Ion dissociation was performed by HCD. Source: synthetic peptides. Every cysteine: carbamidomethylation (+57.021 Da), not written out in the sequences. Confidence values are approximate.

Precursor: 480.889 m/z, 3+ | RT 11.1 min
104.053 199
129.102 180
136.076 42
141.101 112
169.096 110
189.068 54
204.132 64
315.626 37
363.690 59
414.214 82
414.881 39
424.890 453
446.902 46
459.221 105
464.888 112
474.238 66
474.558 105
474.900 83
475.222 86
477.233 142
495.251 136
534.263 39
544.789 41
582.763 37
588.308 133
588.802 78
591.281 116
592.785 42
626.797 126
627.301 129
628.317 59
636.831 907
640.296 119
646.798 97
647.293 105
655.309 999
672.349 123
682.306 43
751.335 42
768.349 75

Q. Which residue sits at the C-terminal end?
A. K, that is, lysine.

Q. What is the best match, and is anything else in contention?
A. MGANNGKQYGSEGK - 0.99

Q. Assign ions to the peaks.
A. 204.132 (y2), 477.233 (y5), 640.296 (y6), 768.349 (y7), 534.263 (y10++), 591.281 (y11++), 626.797 (y12++), 655.309 (y13++), 189.068 (b2), 129.102 (y1-H2O), 459.221 (y5-H2O), 751.335 (y7-NH3), 582.763 (y11-NH3++), 646.798 (y13-NH3++), 475.222 (p-NH3+++), 104.053 (immonium M), 136.076 (immonium Y), 627.301 (y12++ 13C)

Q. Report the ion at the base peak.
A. Identity of m/z 655.309: y13++ - the last 13 residues (GANNGKQYGSEGK), charge 2+.

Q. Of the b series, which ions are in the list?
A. b2.